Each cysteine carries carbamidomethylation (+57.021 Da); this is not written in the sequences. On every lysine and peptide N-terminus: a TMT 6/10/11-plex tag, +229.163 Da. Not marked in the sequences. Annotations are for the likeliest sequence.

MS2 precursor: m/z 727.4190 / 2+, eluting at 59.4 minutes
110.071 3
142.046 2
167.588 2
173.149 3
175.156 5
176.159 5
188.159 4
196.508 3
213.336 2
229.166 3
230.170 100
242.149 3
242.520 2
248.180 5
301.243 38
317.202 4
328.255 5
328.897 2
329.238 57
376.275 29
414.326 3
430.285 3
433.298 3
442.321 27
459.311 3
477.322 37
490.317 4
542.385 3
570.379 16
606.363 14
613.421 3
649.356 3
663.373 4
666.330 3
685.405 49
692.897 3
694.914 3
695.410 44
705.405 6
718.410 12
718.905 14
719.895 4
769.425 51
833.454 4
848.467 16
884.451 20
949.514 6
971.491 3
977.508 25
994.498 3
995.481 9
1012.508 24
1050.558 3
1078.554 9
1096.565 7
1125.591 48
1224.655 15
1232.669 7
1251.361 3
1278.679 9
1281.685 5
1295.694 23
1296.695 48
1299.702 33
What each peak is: {"230.170": "cleaved tag", "329.238": "b1", "769.425": "y4", "685.405": "b4", "1125.591": "y7", "301.243": "a1", "477.322": "y2", "376.275": "y1", "442.321": "b2", "977.508": "b6", "1012.508": "y6", "884.451": "y5", "570.379": "b3", "848.467": "b5", "718.905": "precursor-NH3^2", "606.363": "y3", "718.410": "precursor-H2O^2", "995.481": "y6-NH3", "1078.554": "b7", "949.514": "a6", "994.498": "y6-H2O", "242.149": "int(IQ)", "414.326": "a2", "459.311": "y2-H2O", "542.385": "a3", "1050.558": "a7"}
Proposed peptide: VIQDYETK
Reliability: confident, 99%
Close rivals: none close
Mods: only the fixed ones; Monoisotopic mass: 1452.8230 Da; Precursor mass error: +0.3 ppm; Bond coverage: 7 of 7; From protein: Purine nucleoside phosphorylase (PNP, A0ABI7XWD4); Species: Felis catus; Measured neutral mass: 1452.823 Da

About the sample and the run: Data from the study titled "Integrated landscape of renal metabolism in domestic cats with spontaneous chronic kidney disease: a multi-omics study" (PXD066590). Sampled organism(s): Felis catus. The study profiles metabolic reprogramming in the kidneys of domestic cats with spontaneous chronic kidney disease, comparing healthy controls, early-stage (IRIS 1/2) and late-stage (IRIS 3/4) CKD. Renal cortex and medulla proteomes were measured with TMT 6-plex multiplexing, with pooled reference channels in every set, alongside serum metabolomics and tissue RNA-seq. The sample: material: kidney cortex. For digestion, trypsin was used. Instrument: Orbitrap Fusion Lumos.